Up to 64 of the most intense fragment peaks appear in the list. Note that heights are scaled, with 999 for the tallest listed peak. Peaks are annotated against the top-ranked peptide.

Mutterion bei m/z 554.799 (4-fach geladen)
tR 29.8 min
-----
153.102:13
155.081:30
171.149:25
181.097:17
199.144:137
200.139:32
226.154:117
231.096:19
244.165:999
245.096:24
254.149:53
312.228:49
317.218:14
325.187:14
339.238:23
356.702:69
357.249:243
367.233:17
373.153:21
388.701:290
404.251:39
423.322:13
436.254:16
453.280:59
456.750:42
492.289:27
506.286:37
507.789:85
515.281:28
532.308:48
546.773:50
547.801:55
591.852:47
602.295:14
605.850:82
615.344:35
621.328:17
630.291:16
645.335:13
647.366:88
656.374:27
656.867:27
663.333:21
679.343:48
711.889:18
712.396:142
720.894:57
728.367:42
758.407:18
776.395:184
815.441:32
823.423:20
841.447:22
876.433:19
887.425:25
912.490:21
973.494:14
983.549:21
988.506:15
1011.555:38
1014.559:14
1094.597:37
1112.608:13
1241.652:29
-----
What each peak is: 200.139 [b2] | 254.149 [internal PGV] | 317.218 [y3] | 325.187 [internal APGV] | 356.702 [b7-NH3^2] | 367.233 [internal PGVI] | 373.153 [internal PM[Oxidation]Q] | 388.701 [y7^2] | 404.251 [y4] | 436.254 [b5-NH3] | 453.280 [b5] | 507.789 [b9^2] | 515.281 [y5-NH3] | 532.308 [y5] | 547.801 [b10-NH3^2] | 605.850 [b11^2] | 615.344 [y6-CH4SO] | 630.291 [internal PM[Oxidation]QSGI] | 647.366 [b12-H2O^2] | 656.374 [b12^2] | 679.343 [y6] | 711.889 [b13-H2O^2] | 712.396 [b7-NH3] | 720.894 [b13^2] | 776.395 [y7] | 887.425 [y8-H2O] | 1094.597 [b10-NH3]
First choice: KAPGVIYREPVTEPM[Oxidation]QSGIK
P(correct): 0.99
Modifications: oxidation on M15; Molecular formula: C98H162N26O30S; Bonds covered: 10 of 19; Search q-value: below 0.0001; Residues whose order the peaks leave open: K1-A2, P3-V5, I6-E9, P10-V11, G18-K20

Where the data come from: Source species: Maribacter sp. MAR_2009_72. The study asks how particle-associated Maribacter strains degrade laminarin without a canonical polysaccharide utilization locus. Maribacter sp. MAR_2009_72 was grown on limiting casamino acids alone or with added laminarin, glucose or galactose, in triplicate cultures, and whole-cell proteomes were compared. Experimental condition: strain: MAR_2009_72 (DSM 29384); material: cells; medium: HaHa_100V with 0.3 g/L casamino acids; treatment: galactose; dose: 2 g/L; time: harvest at OD600 0.25. The peptides come from proteins digested with trypsin. Setup: Q Exactive HF, HCD.